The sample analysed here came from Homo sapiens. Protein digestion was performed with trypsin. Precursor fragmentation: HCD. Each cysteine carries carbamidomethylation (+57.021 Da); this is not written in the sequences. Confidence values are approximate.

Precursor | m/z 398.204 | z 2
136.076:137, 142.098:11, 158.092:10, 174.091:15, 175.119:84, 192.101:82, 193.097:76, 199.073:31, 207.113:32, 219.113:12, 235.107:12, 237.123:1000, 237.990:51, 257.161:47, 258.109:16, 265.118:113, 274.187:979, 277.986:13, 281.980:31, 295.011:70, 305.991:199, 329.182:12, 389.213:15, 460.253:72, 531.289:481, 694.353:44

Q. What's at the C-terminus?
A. Arginine, i.e. R.

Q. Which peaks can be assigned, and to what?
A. 175.119 y1 +R; 274.187 y2 +V; 389.213 y3 +D; 460.253 y4 +A; 531.289 y5 +A; 694.353 y6 +Y; 265.118 b2 +TY; 158.092 y1-NH3; 257.161 y2-NH3; 237.123 a2; 207.113 YA-CO internal; 235.107 YA internal; 258.109 AAD internal; 136.076 immonium Y

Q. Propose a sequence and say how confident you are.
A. TYAADVR (99%)

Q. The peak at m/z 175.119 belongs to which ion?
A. At m/z 175.119 the ion is y1, which denotes the last residue (R), charge 1+.

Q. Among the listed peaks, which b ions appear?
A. b2.